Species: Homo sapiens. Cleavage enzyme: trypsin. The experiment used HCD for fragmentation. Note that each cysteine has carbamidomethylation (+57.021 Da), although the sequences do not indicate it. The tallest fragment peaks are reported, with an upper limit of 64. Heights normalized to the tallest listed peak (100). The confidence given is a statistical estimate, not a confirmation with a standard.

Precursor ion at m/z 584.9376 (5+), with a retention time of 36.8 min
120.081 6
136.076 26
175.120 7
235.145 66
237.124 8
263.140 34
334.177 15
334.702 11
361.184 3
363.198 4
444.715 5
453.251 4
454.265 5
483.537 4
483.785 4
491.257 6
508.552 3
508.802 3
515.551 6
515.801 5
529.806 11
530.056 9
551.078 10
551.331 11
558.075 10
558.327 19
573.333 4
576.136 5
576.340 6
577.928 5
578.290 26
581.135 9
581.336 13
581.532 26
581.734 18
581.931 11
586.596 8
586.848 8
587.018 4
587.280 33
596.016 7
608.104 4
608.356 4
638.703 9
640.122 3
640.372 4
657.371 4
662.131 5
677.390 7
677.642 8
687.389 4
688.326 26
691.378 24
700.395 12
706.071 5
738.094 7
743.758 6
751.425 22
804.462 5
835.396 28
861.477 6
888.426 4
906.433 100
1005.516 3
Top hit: GRLNARPGVGGVRSRVGIQQGLLSQSTR as its M+1 isotope (0.90)
Elemental formula: C121H215N47O37; Calculated monoisotopic mass: 2918.6387 Da; Matched intensity: 28%; Protein: Polymerase delta-interacting protein 3 (POLDIP3, Q9BY77); Protein's organism: Homo sapiens; Observed mass: 2919.652 Da (M+1 peak); Order not fixed by the main ion series: R2-R6, P7-V12, R13-Q20, S26-T27
Peak annotations:
m/z 581.532: precursor-NH3^5 isotope
m/z 578.290: y5
m/z 691.378: y6
m/z 751.425: y22+++
m/z 581.734: precursor-NH3^5 2nd isotope
m/z 581.336: precursor-NH3^5
m/z 334.702: b6++
m/z 581.931: precursor-NH3^5 3rd isotope
m/z 581.135: precursor-H2O^5
m/z 237.124: y4-H2O++
m/z 596.016: y16+++
m/z 175.120: y1
m/z 861.477: y8
m/z 743.758: b22+++
m/z 491.257: y4
m/z 804.462: y7
m/z 706.071: b21+++
m/z 573.333: y27^5
m/z 363.198: y3